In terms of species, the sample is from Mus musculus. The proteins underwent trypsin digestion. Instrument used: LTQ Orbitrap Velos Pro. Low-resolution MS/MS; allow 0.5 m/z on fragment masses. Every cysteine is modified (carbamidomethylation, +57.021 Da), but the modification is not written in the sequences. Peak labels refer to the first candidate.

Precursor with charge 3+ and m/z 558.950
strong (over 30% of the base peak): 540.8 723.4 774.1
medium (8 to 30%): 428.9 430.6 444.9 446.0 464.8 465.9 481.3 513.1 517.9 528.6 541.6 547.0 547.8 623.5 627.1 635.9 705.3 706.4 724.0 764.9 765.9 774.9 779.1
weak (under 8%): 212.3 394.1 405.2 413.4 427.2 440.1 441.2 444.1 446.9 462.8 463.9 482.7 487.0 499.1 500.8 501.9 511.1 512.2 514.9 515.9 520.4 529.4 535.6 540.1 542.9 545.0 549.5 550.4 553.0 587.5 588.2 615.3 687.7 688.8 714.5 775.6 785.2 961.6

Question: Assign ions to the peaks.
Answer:
405.2: y5+
520.4: y6+
705.3: y8+
446.0: y10++
961.6: y11+
481.3: y11++
623.5: y15++
723.4: y17++
774.1: y18++
615.3: b7+
635.9: b14++
627.1: b14-H2O++
764.9: b18++ or y18-H2O++
706.4: y8+ 13C

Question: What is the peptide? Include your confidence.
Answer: KTAEAGGVAGKGQDGSGGK 0.99